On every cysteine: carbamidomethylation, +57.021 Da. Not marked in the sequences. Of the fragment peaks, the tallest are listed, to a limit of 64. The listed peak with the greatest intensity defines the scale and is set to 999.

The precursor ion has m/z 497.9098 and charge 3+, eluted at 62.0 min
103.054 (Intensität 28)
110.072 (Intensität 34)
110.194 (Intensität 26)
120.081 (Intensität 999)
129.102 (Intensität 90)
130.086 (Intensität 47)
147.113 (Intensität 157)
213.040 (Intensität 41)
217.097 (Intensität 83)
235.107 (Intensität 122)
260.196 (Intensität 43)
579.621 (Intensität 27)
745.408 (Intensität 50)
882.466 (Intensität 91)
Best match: FDTM(ox)VHAADDILK
How sure: 90%
Theoretical neutral mass: 1490.7075 Da | Matched intensity: 89% | Backbone bonds with an ion: 4 of 12 | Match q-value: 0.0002 | Neutral mass: 1490.708 Da | Residues the ladder does not order: F1-V5, A7-I11
Assigned peaks: 110.072: H immonium | 120.081: F immonium | 129.102: y1-H2O | 130.086: y1-NH3 | 147.113: y1 | 235.107: a2 | 260.196: y2 | 745.408: y7 | 882.466: y8

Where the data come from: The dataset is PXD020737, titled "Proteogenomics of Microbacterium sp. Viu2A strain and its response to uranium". Organism(s): Microbacterium sp. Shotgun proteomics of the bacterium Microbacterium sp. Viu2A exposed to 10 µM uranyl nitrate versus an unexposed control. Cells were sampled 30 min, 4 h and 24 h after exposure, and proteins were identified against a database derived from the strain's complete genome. Recorded for this sample: strain: Viu2A. The proteins underwent trypsin digestion. The peptides were measured on Q Exactive HF.